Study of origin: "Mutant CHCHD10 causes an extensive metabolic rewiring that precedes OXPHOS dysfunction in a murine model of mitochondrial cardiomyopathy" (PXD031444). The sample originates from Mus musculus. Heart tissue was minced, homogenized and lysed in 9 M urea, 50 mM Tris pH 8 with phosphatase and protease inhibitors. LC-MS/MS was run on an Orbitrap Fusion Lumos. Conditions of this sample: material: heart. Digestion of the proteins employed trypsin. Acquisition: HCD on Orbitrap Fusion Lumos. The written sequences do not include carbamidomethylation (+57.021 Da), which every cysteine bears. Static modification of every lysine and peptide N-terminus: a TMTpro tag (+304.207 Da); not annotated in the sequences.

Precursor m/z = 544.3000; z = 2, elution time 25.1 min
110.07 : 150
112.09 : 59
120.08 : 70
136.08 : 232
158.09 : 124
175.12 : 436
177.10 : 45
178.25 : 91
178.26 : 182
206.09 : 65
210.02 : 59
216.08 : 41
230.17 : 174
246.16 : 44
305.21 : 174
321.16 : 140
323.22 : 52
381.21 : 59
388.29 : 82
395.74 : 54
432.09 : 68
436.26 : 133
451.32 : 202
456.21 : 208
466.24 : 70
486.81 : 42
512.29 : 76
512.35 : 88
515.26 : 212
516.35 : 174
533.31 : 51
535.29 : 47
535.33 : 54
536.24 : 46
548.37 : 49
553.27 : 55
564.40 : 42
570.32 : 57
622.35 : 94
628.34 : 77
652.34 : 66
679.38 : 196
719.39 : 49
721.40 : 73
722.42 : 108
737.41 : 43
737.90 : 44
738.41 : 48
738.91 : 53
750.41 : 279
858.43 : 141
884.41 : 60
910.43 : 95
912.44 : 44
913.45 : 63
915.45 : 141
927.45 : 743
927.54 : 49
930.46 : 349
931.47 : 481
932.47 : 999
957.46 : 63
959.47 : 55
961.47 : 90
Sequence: MVSGAYR (99%)
Formula: C41[13C]7H79N11[15N]2O13S
Mass error: +3.5 ppm
Matched intensity: 27%
Bond coverage: 6 of 6
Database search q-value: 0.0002
From protein: Methylmalonyl-CoA mutase, mitochondrial (Mmut, P16332)
Observed mass: 1086.585 Da
Order not fixed by the main ion series: none
Assigned peaks: 112.09 (imm. R-NH3), 136.08 (imm. Y), 158.09 (y1-NH3), 175.12 (y1), 305.21 (tag ion), 321.16 (y2-NH3), 436.26 (b1), 466.24 (y4), 535.29 (prec-H2O++), 535.33 (b2), 536.24 (y5-NH3), 553.27 (y5), 622.35 (b3), 652.34 (y6), 679.38 (b4), 722.42 (a5), 750.41 (b5)